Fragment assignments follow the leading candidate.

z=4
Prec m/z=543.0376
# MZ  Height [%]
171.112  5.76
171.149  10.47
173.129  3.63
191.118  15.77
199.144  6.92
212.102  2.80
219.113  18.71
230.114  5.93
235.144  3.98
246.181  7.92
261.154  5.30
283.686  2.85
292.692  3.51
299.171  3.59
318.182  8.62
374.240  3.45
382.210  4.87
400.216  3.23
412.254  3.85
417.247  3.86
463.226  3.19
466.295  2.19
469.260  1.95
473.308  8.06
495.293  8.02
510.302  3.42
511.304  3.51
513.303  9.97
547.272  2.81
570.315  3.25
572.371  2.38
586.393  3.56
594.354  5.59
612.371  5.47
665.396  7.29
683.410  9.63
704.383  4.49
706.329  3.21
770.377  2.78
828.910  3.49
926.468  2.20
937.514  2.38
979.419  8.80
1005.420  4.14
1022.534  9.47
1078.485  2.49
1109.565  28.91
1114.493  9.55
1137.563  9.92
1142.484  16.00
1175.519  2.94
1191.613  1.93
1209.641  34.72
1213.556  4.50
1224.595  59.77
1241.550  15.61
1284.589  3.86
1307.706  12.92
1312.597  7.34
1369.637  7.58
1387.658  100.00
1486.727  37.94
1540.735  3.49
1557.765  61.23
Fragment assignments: y2 +VK (246.181), y9 (1022.534), y10 +D (1137.563), y11 +S (1224.595), y12 +Y (1387.658), y12^3 (463.226), y13 +V (1486.727), y14 +A (1557.765), b2 +LG (171.112), b4 +IQ (412.254), b5 +T (513.303), b6 +V (612.371), b7 +A (683.410), y12-18 (1369.637), y14-17 (1540.735), y14-18^2 (770.377), b5-18 (495.293), b7-18 (665.396), internal-QT-18 (212.102), internal-QT (230.114), internal-GIQ (299.171), internal-GIQT (400.216)
Proposed peptide: LGIQTVAVYSDAD[Dehydrated]RDSLHVK
P(correct): 0.40
Other contenders: LGIQTVAVYSDADRD[Dehydrated]SLHVK (confidence 0.40); LGIQTVAVYSD[Dehydrated]ADRDSLHVK (confidence 0.05)
Same sequence; the site is what is uncertain.
Precursor neutral mass: 2168.121 Da

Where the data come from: Species: Arabidopsis thaliana. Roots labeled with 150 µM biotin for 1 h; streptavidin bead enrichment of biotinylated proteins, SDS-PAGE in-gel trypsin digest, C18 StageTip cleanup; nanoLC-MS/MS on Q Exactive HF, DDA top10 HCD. Sample conditions: strain: Col-0; material: root; treatment: biotin 150 µM, 1 h; extract: streptavidin pull-down of biotinylated proteins. The enzyme used for digestion was trypsin. These spectra were measured on Q Exactive HF. Charge deconvolution was applied to those fragments whose charge was readable.